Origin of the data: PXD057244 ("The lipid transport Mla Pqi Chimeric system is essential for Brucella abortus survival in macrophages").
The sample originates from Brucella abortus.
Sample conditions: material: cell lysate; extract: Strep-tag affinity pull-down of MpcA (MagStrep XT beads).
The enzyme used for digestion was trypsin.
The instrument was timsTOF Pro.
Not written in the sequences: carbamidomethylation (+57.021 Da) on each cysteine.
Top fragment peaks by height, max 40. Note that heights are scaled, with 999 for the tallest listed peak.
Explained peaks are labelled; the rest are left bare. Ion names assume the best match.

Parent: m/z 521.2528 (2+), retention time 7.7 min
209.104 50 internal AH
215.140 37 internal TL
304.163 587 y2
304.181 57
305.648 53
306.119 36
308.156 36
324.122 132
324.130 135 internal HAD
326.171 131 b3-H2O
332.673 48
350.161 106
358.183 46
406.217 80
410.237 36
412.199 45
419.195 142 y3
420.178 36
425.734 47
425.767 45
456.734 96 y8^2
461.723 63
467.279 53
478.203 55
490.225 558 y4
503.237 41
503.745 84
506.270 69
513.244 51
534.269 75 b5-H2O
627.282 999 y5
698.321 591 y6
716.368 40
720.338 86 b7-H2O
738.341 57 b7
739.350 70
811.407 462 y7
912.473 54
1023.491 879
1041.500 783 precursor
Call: ETLAHADER
Certainty: secure
Could also be: n/a
Modified residues: none
Intensity explained: 68%
Backbone bonds with an ion: 7 of 8
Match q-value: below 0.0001
Protein match: ATP phosphoribosyltransferase (hisG, Q579Q6)
Residues: 78-86
Precursor neutral mass: 1040.491 Da
Stretches of unproven order: E8-R9